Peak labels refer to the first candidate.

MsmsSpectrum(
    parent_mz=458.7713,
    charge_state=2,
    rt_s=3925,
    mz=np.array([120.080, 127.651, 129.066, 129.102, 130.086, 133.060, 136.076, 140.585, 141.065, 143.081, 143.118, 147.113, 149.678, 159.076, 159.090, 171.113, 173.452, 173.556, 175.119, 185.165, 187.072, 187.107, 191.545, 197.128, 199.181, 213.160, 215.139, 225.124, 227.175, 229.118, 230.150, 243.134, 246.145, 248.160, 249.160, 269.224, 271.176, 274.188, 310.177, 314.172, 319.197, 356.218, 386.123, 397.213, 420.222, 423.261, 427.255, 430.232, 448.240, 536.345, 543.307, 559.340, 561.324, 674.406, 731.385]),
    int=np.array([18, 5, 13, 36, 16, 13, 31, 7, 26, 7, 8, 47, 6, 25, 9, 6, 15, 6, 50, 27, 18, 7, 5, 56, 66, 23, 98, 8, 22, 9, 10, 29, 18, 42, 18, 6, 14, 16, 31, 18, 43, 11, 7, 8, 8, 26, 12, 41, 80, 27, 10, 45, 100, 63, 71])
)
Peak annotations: {"147.11": "y1 +K", "248.16": "y2 +T", "319.20": "y3 +A", "448.24": "y4 +E", "561.32": "y5 +I", "674.41": "y6 +I", "243.13": "b2 +EI", "356.22": "b3 +I", "129.10": "y1-H2O", "130.09": "y1-NH3", "230.15": "y2-H2O", "430.23": "y4-H2O", "225.12": "b2-H2O", "215.14": "a2", "199.18": "int(II-CO)", "227.18": "int(II)", "314.17": "int(IEA)", "427.26": "int(IIEA)"}
Candidates, best first:
1. EIIIEATK - almost certain
Modified residues: none
Formula: C41H73N9O14
Mass error: +0.4 ppm
Explained intensity: 52%
Protein: Exocyst complex component 8 (EXOC8, Q8IYI6)
Position in protein: 560-567
Protein's organism: Homo sapiens
Measured neutral mass: 915.528 Da
Order not shown by the fragments: E1-I2

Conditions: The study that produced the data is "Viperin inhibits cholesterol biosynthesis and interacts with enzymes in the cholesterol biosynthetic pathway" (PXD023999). The material is from Homo sapiens. Sample conditions: strain: HEK293T; material: cells; genotype: 3x-FLAG-viperin overexpression; treatment: anti-FLAG pull-down; extract: anti-FLAG immunoprecipitation. Proteins were digested with trypsin. Mass spectrometer Orbitrap Fusion, fragmentation HCD.